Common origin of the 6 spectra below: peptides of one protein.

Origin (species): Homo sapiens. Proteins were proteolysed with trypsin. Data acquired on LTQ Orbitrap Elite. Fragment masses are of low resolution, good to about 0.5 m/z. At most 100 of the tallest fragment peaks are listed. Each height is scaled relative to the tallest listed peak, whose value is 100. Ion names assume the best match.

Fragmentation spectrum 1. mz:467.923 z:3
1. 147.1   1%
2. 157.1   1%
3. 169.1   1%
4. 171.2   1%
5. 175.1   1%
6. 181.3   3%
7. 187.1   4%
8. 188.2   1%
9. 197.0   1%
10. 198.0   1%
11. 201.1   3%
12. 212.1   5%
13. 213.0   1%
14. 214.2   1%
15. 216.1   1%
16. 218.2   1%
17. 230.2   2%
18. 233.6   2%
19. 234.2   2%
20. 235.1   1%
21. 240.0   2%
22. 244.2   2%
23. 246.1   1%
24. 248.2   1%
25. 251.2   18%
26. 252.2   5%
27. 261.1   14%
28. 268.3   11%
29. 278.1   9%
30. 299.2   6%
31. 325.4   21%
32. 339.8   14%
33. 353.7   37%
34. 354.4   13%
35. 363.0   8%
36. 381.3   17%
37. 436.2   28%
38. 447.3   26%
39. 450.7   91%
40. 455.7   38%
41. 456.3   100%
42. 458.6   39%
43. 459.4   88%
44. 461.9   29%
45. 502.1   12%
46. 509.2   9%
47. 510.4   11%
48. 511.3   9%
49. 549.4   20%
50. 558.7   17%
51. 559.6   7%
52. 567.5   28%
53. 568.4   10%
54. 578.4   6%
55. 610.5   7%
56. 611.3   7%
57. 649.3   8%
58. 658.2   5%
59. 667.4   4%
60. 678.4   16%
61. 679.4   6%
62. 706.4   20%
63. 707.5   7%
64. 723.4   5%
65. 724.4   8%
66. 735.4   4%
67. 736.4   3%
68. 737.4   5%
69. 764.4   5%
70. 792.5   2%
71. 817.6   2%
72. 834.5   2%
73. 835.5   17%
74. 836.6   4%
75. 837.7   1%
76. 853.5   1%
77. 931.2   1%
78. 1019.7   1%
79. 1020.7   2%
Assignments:
y(1) +R[Label:13C(6)]	181.3
y(2) +S	268.3
y(3) +L	381.3
y(4) +Q	509.2
y(5) +T	610.5
y(6) +G	667.4
y(7) +G	724.4
y(7)²⁺	363.0
y(8) +E	853.5
b(2) +LH	251.2
b(4) +NA	436.2
b(5) +I	549.4
b(6) +E	678.4
b(6)²⁺	339.8
b(7) +G	735.4
b(8) +G	792.5
b(9)²⁺ +T	447.3
b(12)²⁺ +QLS	611.3
y(6)-H2O²⁺	325.4
y(7)-H2O	706.4
y(7)-H2O²⁺	353.7
y(8)-H2O	835.5
y(10)-H2O²⁺	510.4
b(11)-H2O²⁺	558.7
b(6) isotope	679.4
y(7)-H2O isotope	707.5
y(8)-H2O isotope	836.6
Top candidate: LHNAIEGGTQLSR[Label:13C(6)] 0.99

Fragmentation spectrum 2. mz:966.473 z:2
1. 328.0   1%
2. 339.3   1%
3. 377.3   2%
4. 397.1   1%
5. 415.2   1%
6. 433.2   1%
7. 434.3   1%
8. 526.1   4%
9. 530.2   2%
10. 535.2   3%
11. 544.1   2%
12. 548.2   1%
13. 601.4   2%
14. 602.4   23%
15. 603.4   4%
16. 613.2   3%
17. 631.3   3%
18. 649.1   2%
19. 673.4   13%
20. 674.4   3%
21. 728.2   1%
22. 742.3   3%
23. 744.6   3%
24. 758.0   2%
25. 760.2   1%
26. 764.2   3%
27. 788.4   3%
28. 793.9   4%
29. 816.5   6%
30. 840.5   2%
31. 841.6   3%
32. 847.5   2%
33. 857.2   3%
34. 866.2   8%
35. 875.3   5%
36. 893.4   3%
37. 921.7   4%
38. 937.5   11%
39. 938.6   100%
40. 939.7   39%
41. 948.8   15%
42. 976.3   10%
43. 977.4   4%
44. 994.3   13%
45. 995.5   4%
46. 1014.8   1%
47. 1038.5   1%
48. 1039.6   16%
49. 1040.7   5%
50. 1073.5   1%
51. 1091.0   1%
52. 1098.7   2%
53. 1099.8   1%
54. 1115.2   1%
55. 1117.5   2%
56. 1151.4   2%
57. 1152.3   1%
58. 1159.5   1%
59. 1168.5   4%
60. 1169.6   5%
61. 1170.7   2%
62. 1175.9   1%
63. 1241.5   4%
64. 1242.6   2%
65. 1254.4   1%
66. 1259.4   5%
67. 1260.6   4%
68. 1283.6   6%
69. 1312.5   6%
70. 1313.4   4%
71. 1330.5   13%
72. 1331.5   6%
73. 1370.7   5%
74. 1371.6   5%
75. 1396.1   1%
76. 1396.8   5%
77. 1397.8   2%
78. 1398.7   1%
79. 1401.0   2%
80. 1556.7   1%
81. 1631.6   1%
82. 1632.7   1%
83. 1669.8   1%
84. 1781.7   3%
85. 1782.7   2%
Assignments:
y(3) +LIK[Label:2H(4)]	377.3
y(5) +PQ	602.4
y(6) +A	673.4
y(7) +A	744.6
y(8) +P	841.6
y(9) +P	938.6
y(10) +T	1039.6
y(11) +E	1168.5
y(12) +D	1283.6
y(13) +S	1370.7
y(15)²⁺ +SE	793.9
b(6)	649.1
b(7) +D	764.2
b(9) +ET	994.3
b(12) +PPA	1259.4
b(13) +A	1330.5
b(17)	1781.7
b(5)-H2O	544.1
b(6)-H2O	631.3
b(8)-H2O	875.3
b(9)-H2O	976.3
b(12)-H2O	1241.5
b(13)-H2O	1312.5
y(5) isotope	603.4
y(6) isotope	674.4
y(9) isotope	939.7
b(9)-H2O isotope	977.4
y(10) isotope	1040.7
b(12)-H2O isotope	1242.6
b(12) isotope	1260.6
b(13)-H2O isotope	1313.4
b(13) isotope	1331.5
y(13) isotope	1371.6
b(17) isotope	1782.7
Top candidate: ESESESDETPPAAPQLIK[Label:2H(4)] 0.99

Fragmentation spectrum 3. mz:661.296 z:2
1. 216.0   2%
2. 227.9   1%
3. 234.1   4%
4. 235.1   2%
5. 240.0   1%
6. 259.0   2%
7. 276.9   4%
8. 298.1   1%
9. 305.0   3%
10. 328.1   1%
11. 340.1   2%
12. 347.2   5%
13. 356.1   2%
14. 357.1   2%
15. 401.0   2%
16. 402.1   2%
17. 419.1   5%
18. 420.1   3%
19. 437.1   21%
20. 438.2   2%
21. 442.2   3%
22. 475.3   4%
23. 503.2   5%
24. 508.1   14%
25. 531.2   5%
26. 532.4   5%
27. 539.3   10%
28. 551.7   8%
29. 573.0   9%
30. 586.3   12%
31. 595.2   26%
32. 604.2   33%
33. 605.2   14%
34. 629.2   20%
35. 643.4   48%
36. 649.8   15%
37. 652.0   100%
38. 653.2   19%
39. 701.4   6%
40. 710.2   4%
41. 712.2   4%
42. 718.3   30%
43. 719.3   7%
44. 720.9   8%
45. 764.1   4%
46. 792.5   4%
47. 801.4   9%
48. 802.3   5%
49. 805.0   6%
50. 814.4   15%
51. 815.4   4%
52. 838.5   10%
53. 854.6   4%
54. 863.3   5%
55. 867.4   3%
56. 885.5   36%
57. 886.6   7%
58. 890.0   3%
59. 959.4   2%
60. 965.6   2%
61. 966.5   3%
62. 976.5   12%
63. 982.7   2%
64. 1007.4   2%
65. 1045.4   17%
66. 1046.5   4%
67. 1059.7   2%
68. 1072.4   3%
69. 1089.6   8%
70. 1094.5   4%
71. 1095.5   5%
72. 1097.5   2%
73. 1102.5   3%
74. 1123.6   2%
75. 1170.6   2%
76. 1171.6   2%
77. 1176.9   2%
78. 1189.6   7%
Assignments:
y(3) +GSN	276.9
y(4) +C[Carbamidomethyl]	437.1
y(5) +A	508.1
y(7) +PL	718.3
b(4)	503.2
b(5) +T	604.2
b(6) +P	701.4
b(7) +L	814.4
b(8) +A	885.5
b(9) +C[Carbamidomethyl]	1045.4
b(11) +GS	1189.6
b(11)²⁺	595.2
y(4)-H2O	419.1
y(8)-H2O	801.4
b(5)-H2O	586.3
b(8)-H2O	867.4
a(4)	475.3
p-H2O²⁺	652.0
y(4) isotope	438.2
b(5) isotope	605.2
y(7) isotope	719.3
b(7) isotope	815.4
b(8) isotope	886.6
b(9) isotope	1046.5
Top candidate: TTHYTPLAC[Carbamidomethyl]GSN 0.99

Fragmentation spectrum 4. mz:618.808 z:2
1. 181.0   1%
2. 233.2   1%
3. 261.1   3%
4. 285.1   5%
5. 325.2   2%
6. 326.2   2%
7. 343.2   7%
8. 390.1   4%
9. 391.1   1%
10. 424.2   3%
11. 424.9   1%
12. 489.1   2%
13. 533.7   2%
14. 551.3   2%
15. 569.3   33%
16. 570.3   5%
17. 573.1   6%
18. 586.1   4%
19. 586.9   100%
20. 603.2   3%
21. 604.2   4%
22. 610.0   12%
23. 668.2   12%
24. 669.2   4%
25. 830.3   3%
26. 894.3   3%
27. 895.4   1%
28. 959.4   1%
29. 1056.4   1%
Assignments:
y(1) +R[Label:13C(6)]	181.0
y(2) +R[Label:13C(6)]	343.2
y(4) +PE	569.3
y(4)²⁺	285.1
y(6)²⁺ +YD	424.2
b(2) +M[Oxidation]I	261.1
b(3) +E	390.1
b(5) +YD	668.2
b(7) +PE	894.3
b(8) +R[Label:13C(6)]	1056.4
y(2)-H2O	325.2
y(4)-H2O	551.3
y(6)-NH3	830.3
y(7)-NH3	959.4
p-H2O²⁺	610.0
b(3) isotope	391.1
y(4) isotope	570.3
b(5) isotope	669.2
b(7) isotope	895.4
Top candidate: M[Oxidation]IEYDPER[Label:13C(6)]R[Label:13C(6)] 0.99

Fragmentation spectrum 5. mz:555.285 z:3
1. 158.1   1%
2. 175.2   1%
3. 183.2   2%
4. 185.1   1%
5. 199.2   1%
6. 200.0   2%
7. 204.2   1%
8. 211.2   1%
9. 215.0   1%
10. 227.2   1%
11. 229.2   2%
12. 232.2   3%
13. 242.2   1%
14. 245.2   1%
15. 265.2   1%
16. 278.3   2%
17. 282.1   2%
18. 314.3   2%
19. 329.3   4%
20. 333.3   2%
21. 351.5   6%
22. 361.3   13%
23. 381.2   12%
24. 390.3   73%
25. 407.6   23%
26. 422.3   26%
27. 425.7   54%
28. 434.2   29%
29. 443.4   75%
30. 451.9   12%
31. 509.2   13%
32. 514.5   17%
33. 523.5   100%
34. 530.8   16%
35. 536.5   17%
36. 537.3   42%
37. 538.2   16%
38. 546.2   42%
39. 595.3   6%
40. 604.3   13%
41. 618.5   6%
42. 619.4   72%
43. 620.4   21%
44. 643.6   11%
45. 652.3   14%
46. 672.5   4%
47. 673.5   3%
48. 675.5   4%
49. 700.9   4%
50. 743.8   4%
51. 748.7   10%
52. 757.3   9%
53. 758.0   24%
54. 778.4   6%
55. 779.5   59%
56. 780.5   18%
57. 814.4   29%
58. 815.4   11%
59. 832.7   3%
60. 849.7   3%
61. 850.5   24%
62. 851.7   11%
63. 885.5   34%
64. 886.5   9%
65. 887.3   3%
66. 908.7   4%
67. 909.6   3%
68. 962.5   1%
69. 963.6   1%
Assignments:
y(3) +PLK[Label:2H(4)]	361.3
y(6) +GSN	619.4
y(7) +C[Carbamidomethyl]	779.5
y(7)²⁺	390.3
y(8) +A	850.5
y(8)²⁺	425.7
y(10)²⁺ +PL	530.8
b(5)	604.3
b(7) +PL	814.4
b(7)²⁺	407.6
b(8) +A	885.5
b(8)²⁺	443.4
b(9)²⁺ +C[Carbamidomethyl]	523.5
b(11)²⁺ +GS	595.3
b(12)²⁺ +N	652.3
b(13)²⁺ +P	700.9
b(14)²⁺ +L	757.3
y(7)-H2O²⁺	381.2
b(8)-H2O²⁺	434.2
b(9)-H2O²⁺	514.5
y(6) isotope	620.4
y(7) isotope	780.5
b(7) isotope	815.4
y(8) isotope	851.7
b(8) isotope	886.5
Top candidate: TTHYTPLAC[Carbamidomethyl]GSNPLK[Label:2H(4)] 0.99

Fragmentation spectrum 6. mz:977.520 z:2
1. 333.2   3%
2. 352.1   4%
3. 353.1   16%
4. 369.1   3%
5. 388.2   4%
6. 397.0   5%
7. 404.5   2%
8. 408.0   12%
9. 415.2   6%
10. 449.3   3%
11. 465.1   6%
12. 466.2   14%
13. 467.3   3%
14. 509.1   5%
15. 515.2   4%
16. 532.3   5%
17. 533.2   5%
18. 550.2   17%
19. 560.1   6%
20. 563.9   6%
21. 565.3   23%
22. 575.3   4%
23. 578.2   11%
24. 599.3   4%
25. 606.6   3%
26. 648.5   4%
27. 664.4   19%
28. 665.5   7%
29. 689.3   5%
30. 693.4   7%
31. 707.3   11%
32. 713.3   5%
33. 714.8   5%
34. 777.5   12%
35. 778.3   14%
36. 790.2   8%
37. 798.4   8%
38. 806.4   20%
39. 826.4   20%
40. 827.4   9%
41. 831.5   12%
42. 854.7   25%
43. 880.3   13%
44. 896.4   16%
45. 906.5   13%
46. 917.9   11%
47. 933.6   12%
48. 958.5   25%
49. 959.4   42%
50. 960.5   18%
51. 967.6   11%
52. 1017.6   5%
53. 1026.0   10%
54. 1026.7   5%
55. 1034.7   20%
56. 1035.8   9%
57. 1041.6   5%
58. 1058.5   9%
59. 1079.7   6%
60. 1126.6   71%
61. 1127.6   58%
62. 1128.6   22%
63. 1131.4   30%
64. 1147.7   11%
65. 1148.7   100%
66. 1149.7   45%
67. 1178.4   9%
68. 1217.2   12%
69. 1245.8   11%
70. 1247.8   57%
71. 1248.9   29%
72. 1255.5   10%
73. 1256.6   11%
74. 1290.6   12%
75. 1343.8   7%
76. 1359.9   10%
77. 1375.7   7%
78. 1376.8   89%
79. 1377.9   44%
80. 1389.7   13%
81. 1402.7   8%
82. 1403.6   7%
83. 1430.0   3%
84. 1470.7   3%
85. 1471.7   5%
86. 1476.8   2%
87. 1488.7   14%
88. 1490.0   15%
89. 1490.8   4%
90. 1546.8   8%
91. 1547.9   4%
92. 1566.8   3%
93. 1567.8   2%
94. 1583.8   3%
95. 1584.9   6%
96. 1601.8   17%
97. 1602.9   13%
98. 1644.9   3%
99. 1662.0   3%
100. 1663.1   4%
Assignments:
y(3) +TTK[Label:2H(4)]	353.1
y(4) +I	466.2
y(5) +V	565.3
y(6) +V	664.4
y(7) +I	777.5
y(8) +E	906.5
y(9) +Q	1034.7
y(10) +N	1148.7
y(11) +V	1247.8
y(12) +E	1376.8
y(13) +I	1490.0
y(14) +G	1546.8
y(15) +D	1662.0
y(15)²⁺	831.5
b(3) +YED	408.0
b(4) +G	465.1
b(5) +I	578.2
b(6) +E	707.3
b(7) +V	806.4
b(11)	1290.6
b(12) +V	1389.7
b(13) +V	1488.7
b(14) +I	1601.8
y(4)-NH3	449.3
y(9)-NH3	1017.6
y(15)-NH3	1644.9
b(6)-H2O	689.3
b(13)-H2O	1470.7
b(13)-NH3	1471.7
b(14)-H2O	1583.8
b(14)-NH3	1584.9
a(5)	550.2
a(7)	778.3
y(4) isotope	467.3
y(6) isotope	665.5
y(9) isotope	1035.8
y(10) isotope	1149.7
y(11) isotope	1248.9
y(12) isotope	1377.9
y(13) isotope	1490.8
y(14) isotope	1547.9
b(14) isotope	1602.9
Top candidate: YEDGIEVNQEIVVITTK[Label:2H(4)] 0.99

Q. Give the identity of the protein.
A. H/ACA ribonucleoprotein complex subunit DKC1 (DKC1, O60832).

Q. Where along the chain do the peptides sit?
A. TTHYTPLACGSN (66-77), TTHYTPLACGSNPLK (66-80), LHNAIEGGTQLSR (159-171), MIEYDPERR (204-212), YEDGIEVNQEIVVITTK (323-339), ESESESDETPPAAPQLIK (450-467).

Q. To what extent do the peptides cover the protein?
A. 72/514 residues (14%).